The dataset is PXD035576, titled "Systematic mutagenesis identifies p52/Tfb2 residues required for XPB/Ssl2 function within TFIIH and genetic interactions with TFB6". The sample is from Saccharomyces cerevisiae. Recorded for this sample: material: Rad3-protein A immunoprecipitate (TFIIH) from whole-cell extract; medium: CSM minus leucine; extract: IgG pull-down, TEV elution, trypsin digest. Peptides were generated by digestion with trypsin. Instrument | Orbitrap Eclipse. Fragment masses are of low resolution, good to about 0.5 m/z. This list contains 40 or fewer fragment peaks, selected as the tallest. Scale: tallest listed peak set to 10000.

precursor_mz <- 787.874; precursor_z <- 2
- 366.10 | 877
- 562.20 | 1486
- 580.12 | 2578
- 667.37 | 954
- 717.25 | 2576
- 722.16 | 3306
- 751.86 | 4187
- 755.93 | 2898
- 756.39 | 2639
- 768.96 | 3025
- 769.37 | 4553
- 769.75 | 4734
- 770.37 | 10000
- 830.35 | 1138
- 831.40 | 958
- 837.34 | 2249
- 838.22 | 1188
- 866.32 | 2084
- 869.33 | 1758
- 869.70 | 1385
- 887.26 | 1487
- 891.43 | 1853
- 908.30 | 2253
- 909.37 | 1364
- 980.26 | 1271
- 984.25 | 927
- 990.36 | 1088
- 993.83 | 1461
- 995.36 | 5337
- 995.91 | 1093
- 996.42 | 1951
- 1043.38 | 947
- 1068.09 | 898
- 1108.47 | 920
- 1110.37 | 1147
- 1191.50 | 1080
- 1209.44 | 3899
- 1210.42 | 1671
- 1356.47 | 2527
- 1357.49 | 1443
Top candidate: AMYTLSAQDEVFSL [very high, 98%]
Modifications: none
Elemental formula: C70H107N15O24S
Monoisotopic mass: 1573.7334 Da
Intensity explained: 34%
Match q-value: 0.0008
Cleavage: one end was not made by the enzyme
Fragment matches:
- 366.10 | 877 <y3 or b3>
- 562.20 | 1486 <b5-H2O>
- 580.12 | 2578 <b5>
- 667.37 | 954 <?>
- 717.25 | 2576 <?>
- 722.16 | 3306 <?>
- 751.86 | 4187 <?>
- 755.93 | 2898 <?>
- 756.39 | 2639 <?>
- 768.96 | 3025 <?>
- 769.37 | 4553 <?>
- 769.75 | 4734 <?>
- 770.37 | 10000 <?>
- 830.35 | 1138 <?>
- 831.40 | 958 <?>
- 837.34 | 2249 <y7>
- 838.22 | 1188 <y7 isotope>
- 866.32 | 2084 <b8>
- 869.33 | 1758 <?>
- 869.70 | 1385 <?>
- 887.26 | 1487 <?>
- 891.43 | 1853 <?>
- 908.30 | 2253 <y8>
- 909.37 | 1364 <y8 isotope>
- 980.26 | 1271 <?>
- 984.25 | 927 <?>
- 990.36 | 1088 <?>
- 993.83 | 1461 <?>
- 995.36 | 5337 <y9>
- 995.91 | 1093 <?>
- 996.42 | 1951 <?>
- 1043.38 | 947 <?>
- 1068.09 | 898 <?>
- 1108.47 | 920 <y10>
- 1110.37 | 1147 <b10>
- 1191.50 | 1080 <y11-H2O or b11-H2O>
- 1209.44 | 3899 <y11 or b11>
- 1210.42 | 1671 <?>
- 1356.47 | 2527 <b12>
- 1357.49 | 1443 <b12 isotope>